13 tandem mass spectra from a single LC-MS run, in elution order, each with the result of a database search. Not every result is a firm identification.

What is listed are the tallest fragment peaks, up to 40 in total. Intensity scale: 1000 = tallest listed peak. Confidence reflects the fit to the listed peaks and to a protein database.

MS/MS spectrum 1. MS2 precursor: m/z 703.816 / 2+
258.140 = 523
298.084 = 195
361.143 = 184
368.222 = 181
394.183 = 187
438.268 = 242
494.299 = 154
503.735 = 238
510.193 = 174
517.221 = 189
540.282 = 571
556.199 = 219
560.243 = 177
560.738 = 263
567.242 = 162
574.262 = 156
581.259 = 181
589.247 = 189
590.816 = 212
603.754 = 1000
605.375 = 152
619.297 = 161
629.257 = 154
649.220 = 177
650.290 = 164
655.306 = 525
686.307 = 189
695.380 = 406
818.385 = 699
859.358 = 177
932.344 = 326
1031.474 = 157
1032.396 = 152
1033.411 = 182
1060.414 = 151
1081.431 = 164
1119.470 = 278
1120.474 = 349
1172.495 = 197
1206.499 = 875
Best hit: TVSDWYDQHQK (confidence 0.99)
Modifications: none
Matched peaks:
| m/z | ion |
|---|---|
| 258.140 | y2-NH3 |
| 540.282 | y4 |
| 560.243 | y8 2+ |
| 589.247 | b5 |
| 603.754 | y9 2+ |
| 655.306 | y5 |
| 1119.470 | y8 |
| 1120.474 | y8 isotope |
| 1206.499 | y9 |

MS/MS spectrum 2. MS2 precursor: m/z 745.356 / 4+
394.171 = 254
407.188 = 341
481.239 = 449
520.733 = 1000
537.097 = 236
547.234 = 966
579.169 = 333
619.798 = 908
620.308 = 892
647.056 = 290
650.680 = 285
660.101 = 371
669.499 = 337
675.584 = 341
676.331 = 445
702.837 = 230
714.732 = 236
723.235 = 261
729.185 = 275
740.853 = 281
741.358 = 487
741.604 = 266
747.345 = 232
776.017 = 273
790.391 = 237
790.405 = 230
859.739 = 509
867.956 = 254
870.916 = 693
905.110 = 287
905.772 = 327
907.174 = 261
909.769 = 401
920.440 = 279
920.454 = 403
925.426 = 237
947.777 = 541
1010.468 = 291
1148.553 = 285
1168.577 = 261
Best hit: HQHGSHGALDVVIVEHEGDGN[Deamidated]HHLVQR (confidence 0.55); alternatively HQHGSHGALDVVIVEHEGDGNHHLVQ[Deamidated]R (confidence 0.25); alternatively other (confidence 0.20)
The site of the modification is ambiguous.
Matched peaks for the leading candidate:
| m/z | ion |
|---|---|
| 520.733 | b10 2+ |
| 547.234 | b5 |
| 619.798 | b12 2+ |
| 676.331 | b13 2+ |
| 740.853 | parent-H2O 4+ |
| 790.405 | b15 2+ |
| 859.739 | b24 3+ |
| 870.916 | y15 2+ |
| 905.110 | y25 3+ |
| 920.454 | y16 2+ |
| 925.426 | b9 |
| 947.777 | y26 3+ |

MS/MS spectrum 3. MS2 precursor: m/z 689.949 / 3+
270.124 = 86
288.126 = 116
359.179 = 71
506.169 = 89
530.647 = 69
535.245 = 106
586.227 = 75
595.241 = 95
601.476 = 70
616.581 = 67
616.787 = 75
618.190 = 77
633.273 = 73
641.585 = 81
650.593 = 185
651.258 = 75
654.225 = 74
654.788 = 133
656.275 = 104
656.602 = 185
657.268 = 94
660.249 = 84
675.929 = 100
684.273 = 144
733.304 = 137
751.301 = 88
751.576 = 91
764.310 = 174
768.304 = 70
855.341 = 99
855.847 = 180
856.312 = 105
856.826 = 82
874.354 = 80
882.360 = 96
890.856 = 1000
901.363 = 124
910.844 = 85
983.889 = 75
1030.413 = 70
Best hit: TWADEC[Carbamidomethyl]KFEHNN[Deamidated]C[Carbamidomethyl]LDK (confidence 0.60); alternatively TWADEC[Carbamidomethyl]KFEHN[Deamidated]NC[Carbamidomethyl]LDK (confidence 0.30)
The site of the modification is ambiguous.
Matched peaks for the leading candidate:
| m/z | ion |
|---|---|
| 270.124 | b2-H2O |
| 288.126 | b2 |
| 535.245 | y4 |
| 684.273 | parent-NH3 3+ |
| 733.304 | y11 2+ |
| 764.310 | y6 |
| 855.341 | y13 2+ |
| 855.847 | y13 2+ isotope |
| 882.360 | y14-NH3 2+ |
| 890.856 | y14 2+ |
| 901.363 | y7 |
| 983.889 | y15 2+ |
| 1030.413 | y8 |

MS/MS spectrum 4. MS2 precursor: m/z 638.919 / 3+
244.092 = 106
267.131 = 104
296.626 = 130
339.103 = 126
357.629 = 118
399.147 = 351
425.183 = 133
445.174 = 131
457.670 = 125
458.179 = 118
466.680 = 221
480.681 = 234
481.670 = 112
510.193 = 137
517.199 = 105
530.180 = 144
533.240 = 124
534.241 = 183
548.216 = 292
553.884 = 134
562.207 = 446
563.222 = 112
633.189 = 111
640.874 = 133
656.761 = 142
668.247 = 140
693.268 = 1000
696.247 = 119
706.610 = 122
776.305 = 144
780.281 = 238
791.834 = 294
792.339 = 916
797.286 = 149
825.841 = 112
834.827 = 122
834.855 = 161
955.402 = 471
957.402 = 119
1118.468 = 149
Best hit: SC[Carbamidomethyl]SHSHTYYVC[Carbamidomethyl]GWDR (confidence 0.90)
Modifications: carbamidomethylation on C2 and carbamidomethylation on C11
Matched peaks:
| m/z | ion |
|---|---|
| 267.131 | y4 2+ |
| 399.147 | b7 2+ |
| 480.681 | b8 2+ |
| 533.240 | y4 |
| 562.207 | b9 2+ |
| 668.247 | a6 |
| 693.268 | y5 |
| 696.247 | b6 |
| 792.339 | y6 |
| 797.286 | b7 |
| 825.841 | y13-NH3 2+ |
| 955.402 | y7 |
| 1118.468 | y8 |

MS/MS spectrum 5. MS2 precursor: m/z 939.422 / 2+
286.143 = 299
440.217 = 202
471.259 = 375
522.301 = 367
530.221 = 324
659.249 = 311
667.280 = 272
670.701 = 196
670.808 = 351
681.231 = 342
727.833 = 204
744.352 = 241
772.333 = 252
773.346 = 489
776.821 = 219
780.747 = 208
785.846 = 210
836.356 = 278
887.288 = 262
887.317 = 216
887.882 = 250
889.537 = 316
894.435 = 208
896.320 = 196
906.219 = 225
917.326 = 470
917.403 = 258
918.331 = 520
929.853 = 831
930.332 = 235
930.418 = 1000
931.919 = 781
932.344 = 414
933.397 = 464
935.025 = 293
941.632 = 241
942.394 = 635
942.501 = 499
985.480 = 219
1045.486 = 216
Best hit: SEETKSC[Carbamidomethyl]VVC[Carbamidomethyl]HRNDR at M+1 (confidence 0.20); alternatively EREDEIATVEC[Carbamidomethyl]INN[Deamidated]GK (confidence 0.15); alternatively other (confidence 0.65)
Matched peaks for the leading candidate:
| m/z | ion |
|---|---|
| 785.846 | b13-NH3 2+ |
| 930.418 | parent-NH3 2+ |

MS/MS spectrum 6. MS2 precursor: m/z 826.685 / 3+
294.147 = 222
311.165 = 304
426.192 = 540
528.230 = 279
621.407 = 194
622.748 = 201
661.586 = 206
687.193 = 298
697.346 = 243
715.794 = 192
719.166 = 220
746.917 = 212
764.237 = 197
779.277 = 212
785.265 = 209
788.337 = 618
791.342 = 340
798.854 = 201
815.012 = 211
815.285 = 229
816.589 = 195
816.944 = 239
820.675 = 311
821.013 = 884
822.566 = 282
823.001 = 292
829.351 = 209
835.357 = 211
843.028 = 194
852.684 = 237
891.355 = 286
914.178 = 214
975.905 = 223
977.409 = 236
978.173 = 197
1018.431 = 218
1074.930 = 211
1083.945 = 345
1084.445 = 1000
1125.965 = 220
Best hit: NPVDTGIQC[Carbamidomethyl]SVSM[Oxidation]SEHEANTER at M+1 (confidence 0.30); alternatively NPVDTGIQC[Carbamidomethyl]SISM[Oxidation]SEHEANSER at M+1 (confidence 0.10); alternatively other (confidence 0.60)
The fragments do not clearly separate these candidates.
Matched peaks for the leading candidate:
| m/z | ion |
|---|---|
| 294.147 | b3-NH3 |
| 311.165 | b3 |
| 426.192 | b4 |
| 697.346 | b7 |
| 788.337 | y21 3+ |
| 820.675 | parent-NH3 3+ |
| 821.013 | parent-NH3 3+ isotope |
| 975.905 | y17 2+ |
| 1074.930 | y19-H2O 2+ |
| 1083.945 | y19 2+ |
| 1084.445 | y19 2+ isotope |

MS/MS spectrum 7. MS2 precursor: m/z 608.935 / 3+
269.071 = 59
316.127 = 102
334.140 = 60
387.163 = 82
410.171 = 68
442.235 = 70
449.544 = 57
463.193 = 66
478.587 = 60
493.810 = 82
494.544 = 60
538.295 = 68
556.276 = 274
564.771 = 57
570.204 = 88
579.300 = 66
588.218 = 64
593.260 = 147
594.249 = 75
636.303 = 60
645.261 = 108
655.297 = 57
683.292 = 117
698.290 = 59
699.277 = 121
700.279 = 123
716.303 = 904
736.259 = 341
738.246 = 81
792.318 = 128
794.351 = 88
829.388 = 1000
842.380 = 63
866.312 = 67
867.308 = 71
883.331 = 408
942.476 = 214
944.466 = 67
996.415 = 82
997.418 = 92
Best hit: NT[Dehydrated]YGTGC[Carbamidomethyl]FLLC[Carbamidomethyl]NTGHK (confidence 0.20); alternatively NTYGT[Dehydrated]GC[Carbamidomethyl]FLLC[Carbamidomethyl]NTGHK (confidence 0.20); alternatively other (confidence 0.60)
The site of the modification is ambiguous.
Matched peaks for the leading candidate:
| m/z | ion |
|---|---|
| 410.171 | internal NTGH |
| 442.235 | y4 |
| 556.276 | y5 |
| 698.290 | y6-H2O |
| 699.277 | y6-NH3 |
| 716.303 | y6 |
| 736.259 | b7 |
| 829.388 | y7 |
| 866.312 | b8-NH3 |
| 867.308 | b8-NH3 isotope |
| 883.331 | b8 |
| 942.476 | y8 |
| 996.415 | b9 |
| 997.418 | b9 isotope |

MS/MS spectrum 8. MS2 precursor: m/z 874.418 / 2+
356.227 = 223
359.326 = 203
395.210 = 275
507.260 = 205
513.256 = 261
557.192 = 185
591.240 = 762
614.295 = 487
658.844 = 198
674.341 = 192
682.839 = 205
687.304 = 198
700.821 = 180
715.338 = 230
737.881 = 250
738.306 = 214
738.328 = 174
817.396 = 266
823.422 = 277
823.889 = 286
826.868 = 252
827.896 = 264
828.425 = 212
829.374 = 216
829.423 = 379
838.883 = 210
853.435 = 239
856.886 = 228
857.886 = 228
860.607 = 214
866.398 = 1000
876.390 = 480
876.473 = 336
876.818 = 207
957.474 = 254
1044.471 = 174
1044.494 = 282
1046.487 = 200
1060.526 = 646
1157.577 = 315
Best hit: NAGANYLSETLTSHNR (confidence 0.90)
Modifications: none
Matched peaks:
| m/z | ion |
|---|---|
| 513.256 | y4 |
| 591.240 | b6 |
| 614.295 | y5 |
| 687.304 | b7-NH3 |
| 817.396 | y15 2+ |
| 828.425 | y7 |
| 957.474 | y8 |
| 1044.494 | y9 |
| 1157.577 | y10 |

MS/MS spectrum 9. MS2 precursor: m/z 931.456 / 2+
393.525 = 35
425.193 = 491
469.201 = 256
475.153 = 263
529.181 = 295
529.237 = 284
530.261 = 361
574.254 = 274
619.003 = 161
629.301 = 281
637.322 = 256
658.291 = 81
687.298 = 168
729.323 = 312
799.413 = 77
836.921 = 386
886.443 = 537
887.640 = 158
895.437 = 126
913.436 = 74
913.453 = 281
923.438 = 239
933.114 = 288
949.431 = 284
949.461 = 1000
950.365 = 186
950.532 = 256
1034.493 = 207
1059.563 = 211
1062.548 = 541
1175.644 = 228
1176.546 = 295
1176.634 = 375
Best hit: AADTQEALLPSQASGFAGK (confidence 0.60); alternatively other (confidence 0.40)
Matched peaks:
| m/z | ion |
|---|---|
| 469.201 | b5-H2O |
| 637.322 | y7 |
| 687.298 | b7 |
| 895.437 | b9-H2O |
| 913.453 | b9 |
| 949.461 | y10 |
| 1062.548 | y11 |
| 1175.644 | y12 |

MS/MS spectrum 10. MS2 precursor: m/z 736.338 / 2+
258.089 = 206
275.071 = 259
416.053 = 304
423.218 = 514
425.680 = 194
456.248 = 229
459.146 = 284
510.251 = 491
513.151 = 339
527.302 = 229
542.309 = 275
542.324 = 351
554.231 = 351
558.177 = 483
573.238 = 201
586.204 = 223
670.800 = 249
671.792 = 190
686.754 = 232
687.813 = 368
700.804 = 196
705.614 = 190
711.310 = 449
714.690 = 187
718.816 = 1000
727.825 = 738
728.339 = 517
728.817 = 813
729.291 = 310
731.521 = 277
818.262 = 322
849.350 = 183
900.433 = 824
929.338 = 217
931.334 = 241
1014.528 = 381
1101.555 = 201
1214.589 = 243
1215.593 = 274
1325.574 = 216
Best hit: PC[Carbamidomethyl]NSIYNISFEK (confidence 0.99)
Modifications: carbamidomethylation on C2
Matched peaks:
| m/z | ion |
|---|---|
| 258.089 | b2 |
| 423.218 | y3 |
| 510.251 | y4 |
| 554.231 | b5-H2O |
| 687.813 | y11 2+ |
| 727.825 | parent-NH3 2+ |
| 849.350 | b7 |
| 900.433 | y7 |
| 1214.589 | y10 |
| 1215.593 | y10 isotope |
| 1325.574 | b11 |

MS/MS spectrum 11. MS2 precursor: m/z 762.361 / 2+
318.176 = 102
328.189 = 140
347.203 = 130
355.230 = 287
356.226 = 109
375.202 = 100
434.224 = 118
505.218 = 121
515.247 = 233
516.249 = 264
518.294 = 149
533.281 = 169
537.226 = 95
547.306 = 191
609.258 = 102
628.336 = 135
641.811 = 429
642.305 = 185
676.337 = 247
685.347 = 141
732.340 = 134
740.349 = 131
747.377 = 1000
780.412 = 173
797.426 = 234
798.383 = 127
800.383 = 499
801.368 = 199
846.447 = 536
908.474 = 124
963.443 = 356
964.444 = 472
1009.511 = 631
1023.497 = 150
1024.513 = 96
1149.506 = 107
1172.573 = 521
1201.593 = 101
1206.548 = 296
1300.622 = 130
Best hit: AFVGWYN[Deamidated]GLPENR (confidence 0.99)
Modifications: deamidation on N7
Matched peaks:
| m/z | ion |
|---|---|
| 318.176 | b3 |
| 347.203 | a4 |
| 375.202 | b4 |
| 515.247 | y4 |
| 628.336 | y5 |
| 685.347 | y6 |
| 800.383 | y7 |
| 963.443 | y8 |
| 1149.506 | y9 |
| 1206.548 | y10 |

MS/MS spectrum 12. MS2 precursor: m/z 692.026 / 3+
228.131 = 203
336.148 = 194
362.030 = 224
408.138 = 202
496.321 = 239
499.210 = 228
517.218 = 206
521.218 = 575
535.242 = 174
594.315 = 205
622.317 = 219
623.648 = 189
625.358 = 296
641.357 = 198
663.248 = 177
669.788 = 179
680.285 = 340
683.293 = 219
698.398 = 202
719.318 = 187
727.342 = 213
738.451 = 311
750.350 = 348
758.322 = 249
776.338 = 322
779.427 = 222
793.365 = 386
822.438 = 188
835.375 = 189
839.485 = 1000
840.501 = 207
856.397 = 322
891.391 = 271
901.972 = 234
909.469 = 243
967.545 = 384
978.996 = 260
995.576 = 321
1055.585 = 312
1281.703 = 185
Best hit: [Carbamyl]-TKDEYLINSQTIEHIVK (confidence 0.70); alternatively TK[Carbamyl]DEYLINSQTIEHIVK (confidence 0.20)
The site of the modification is ambiguous.
Matched peaks for the leading candidate:
| m/z | ion |
|---|---|
| 408.138 | internal DEY |
| 496.321 | y4 |
| 499.210 | b4-H2O |
| 517.218 | b4 |
| 521.218 | internal DEYL |
| 625.358 | y5 |
| 641.357 | y11 2+ |
| 663.248 | b5-NH3 |
| 680.285 | b5 |
| 738.451 | y6 |
| 776.338 | b6-NH3 |
| 779.427 | y13 2+ |
| 793.365 | b6 |
| 839.485 | y7 |
| 967.545 | y8 |
| 1281.703 | y11 |

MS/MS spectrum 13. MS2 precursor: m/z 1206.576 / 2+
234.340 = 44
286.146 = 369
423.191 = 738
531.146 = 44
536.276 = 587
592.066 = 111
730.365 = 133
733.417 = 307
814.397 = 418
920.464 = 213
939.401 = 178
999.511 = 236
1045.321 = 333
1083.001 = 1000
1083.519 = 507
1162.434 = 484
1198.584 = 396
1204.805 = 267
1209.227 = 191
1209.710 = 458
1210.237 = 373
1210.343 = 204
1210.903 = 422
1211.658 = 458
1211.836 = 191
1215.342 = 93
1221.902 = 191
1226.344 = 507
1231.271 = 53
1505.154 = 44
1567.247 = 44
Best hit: HLGDIPWTYAEDTVPALTPC[Carbamidomethyl]R (confidence 0.40); alternatively other (confidence 0.60)
Matched peaks:
| m/z | ion |
|---|---|
| 423.191 | b4 |
| 536.276 | b5 |
| 920.464 | b8 |
| 1083.519 | b9 |

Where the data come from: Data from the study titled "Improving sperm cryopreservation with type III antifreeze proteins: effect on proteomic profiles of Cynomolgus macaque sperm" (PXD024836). Experimental condition: organism: Macaca fascicularis; material: sperm. Proteins were digested with trypsin. The measurements were made on timsTOF Pro.